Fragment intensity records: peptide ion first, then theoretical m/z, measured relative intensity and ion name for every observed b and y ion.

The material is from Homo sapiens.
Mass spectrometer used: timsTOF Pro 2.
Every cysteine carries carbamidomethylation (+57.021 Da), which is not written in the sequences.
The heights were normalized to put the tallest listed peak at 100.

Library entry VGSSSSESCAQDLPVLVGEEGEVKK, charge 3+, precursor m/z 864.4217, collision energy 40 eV
275.208;67 y2
418.193;99 b5
503.319;72 y4
505.225;82 b6
544.303;78 y10^2
560.340;66 y5
593.838;87 y11^2
634.268;62 b7
642.364;69 y12^2
689.383;65 y6
698.906;100 y13^2
721.300;70 b8
756.419;58 y14^2
818.425;52 y7
855.967;65 y16^2
875.447;81 y8
974.515;82 y9
979.499;27 y18^2
1044.020;56 y19^2
1080.426;18 b11
1087.536;62 y20^2
1087.599;59 y10
1195.453;49 b12
1283.721;34 y12
1308.537;70 b13
1511.832;37 y14

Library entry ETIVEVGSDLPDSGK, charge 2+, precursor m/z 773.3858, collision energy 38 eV
204.134;3 y2
231.098;12 b2
291.166;5 y3
344.182;23 b3
406.193;8 y4
443.250;48 b4
503.246;61 y5
572.293;31 b5
616.330;21 y6
671.361;28 b6
728.383;10 b7
731.357;9 y7
815.415;4 b8
818.389;28 y8
875.411;100 y9
930.441;2 b9
974.479;37 y10
1043.526;14 b10
1103.521;15 y11
1140.578;2 b11
1202.590;19 y12
1315.674;5 y13
1342.637;2 b13
1399.659;3 b14

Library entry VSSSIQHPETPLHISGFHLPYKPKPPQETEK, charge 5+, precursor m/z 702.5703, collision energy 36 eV
377.203;54 y3
414.709;100 y7^2
527.282;92 y9^2
602.314;13 b6
634.304;89 y5
731.357;63 y6
739.373;45 b7
777.930;54 y13^2
828.410;60 y7
836.426;19 b8
956.505;15 y8
992.020;53 y17^2
1048.562;33 y18^2
1053.557;55 y9
1066.516;35 b10
1117.092;65 y19^2
1164.592;22 b21^2
1441.769;40 y12

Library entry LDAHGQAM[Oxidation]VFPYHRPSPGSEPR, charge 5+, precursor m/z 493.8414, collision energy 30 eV
272.172;87 y2
347.169;71 b7^2
488.246;41 y4
545.268;61 y5
560.286;65 y10^2
622.294;37 b6
641.818;65 y11^2
642.321;76 y6
690.344;100 y12^2
693.331;51 b7
742.343;96 b13^2
763.879;49 y13^2
813.413;62 y14^2
826.405;53 y8
840.367;29 b8
939.435;25 b9

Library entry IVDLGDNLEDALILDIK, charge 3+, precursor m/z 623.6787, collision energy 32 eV
260.197;100 y2
328.187;93 b3
375.224;62 y3
441.271;81 b4
488.308;79 y4
601.392;84 y5
613.319;78 b6
714.476;76 y6
727.362;60 b7
785.513;56 y7
840.446;46 b8
900.540;79 y8
1029.583;56 y9
1268.637;38 b12

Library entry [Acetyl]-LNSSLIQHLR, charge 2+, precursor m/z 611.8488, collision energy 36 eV
270.145;49 b2
425.262;74 y3
444.209;45 b4
666.405;28 y5
779.489;100 y6
798.436;39 b7
935.495;26 b8

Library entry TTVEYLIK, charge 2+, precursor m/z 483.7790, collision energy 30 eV
260.197;12 y2
302.171;8 b3
373.281;21 y3
431.214;4 b4
536.344;38 y4
594.277;5 b5
665.387;82 y5
707.361;6 b6
764.455;100 y6
865.503;26 y7